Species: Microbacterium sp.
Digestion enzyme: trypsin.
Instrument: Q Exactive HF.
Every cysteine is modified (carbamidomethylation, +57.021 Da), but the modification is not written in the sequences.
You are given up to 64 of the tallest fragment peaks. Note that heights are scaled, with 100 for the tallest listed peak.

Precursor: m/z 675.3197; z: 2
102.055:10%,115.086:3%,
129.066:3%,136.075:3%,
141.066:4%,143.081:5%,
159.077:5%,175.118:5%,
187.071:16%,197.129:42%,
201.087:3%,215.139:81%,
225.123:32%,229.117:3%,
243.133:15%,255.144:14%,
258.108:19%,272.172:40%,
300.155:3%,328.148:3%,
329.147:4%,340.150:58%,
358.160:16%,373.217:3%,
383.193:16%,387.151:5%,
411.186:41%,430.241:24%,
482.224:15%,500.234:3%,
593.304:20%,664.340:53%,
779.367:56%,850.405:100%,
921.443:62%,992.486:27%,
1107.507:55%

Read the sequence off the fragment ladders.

The 2+ precursor ion, m/z 675.3197, has neutral mass 1348.625 Da.

y-ion series, C-terminus onward, starting at 19.018 (water plus a proton):
y1 175.118: +156.100 = R
y2 272.172: +97.054 = P
y3 373.217: +101.045 = T
y4 430.241: +57.024 = G
y5 593.304: +163.063 = Y
y6 664.340: +71.036 = A
y7 779.367: +115.027 = D
y8 850.405: +71.038 = A
y9 921.443: +71.038 = A
y10 992.486: +71.043 = A
y11 1107.507: +115.021 = D
Step from the last y ion to MH+: 242.13 = tentatively E + L/I, or K + N, order unknown

Starting from a proton (1.007), the b series reads from the N-terminus:
b2 243.133: +242.126 = tentatively E + L/I, or K + N, order unknown
b3 358.160: +115.027 = D
b5 500.234: +142.074 = maybe A + A

Result: [gap 242.126]DAAADAYGTPR, incomplete where a mass is shown.

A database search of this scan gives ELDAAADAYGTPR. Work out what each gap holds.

EL weighs 242.127, for the gap of 242.126.
Calculated mass 1348.626 Da; observed 1348.625 Da.

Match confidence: 0.99
Ion assignments:
mz,ion
850.405,y8
215.139,a2
921.443,y9
340.150,b3-18
779.367,y7
1107.507,y11
664.340,y6
411.186,b4-18
272.172,y2
225.123,b2-18
992.486,y10
430.241,y4
593.304,y5
258.108,internal-DAA
187.071,internal-DA
358.160,b3
482.224,b5-18
243.133,b2
255.144,y2-17
102.055,a1
143.081,internal-AA
175.118,y1
159.077,internal-GT
329.147,internal-DAAA
141.066,internal-GT-18
115.086,internal-AA-28
136.075,immonium Y
300.155,internal-LDA
229.117,internal-LD
500.234,b5
373.217,y3